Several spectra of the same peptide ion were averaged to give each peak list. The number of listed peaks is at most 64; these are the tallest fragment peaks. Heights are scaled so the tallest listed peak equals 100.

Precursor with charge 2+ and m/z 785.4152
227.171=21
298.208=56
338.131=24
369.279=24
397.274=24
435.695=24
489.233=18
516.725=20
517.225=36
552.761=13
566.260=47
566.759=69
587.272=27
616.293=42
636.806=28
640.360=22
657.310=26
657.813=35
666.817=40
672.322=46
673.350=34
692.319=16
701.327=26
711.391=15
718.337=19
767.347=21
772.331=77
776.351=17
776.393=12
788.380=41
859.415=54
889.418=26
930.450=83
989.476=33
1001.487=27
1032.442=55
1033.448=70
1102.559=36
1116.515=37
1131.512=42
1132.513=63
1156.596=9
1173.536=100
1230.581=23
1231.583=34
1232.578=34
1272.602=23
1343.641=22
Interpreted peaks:
y(4) 489.233
y(6) 673.350
y(7) 788.380
y(8) 859.415
y(9) 930.450
y(10) 1001.487
y(11) 1116.515
y(12) 1173.536
y(12)^2+ 587.272
y(13) 1272.602
y(13)^2+ 636.806
y(14) 1343.641
y(14)^2+ 672.322
b(2) 227.171
b(3) 298.208
b(4) 397.274
b(7) 640.360
b(8) 711.391
a(4) 369.279
precursor-H2O^2+ 776.393
Possible peptides:
1. LIAVGN[Deamidated]AAADAINEAR - very high
Stretches of unproven order: A11-I12, N13-R16

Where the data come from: The sample comes from Zea mays. Precursor fragmentation: CID.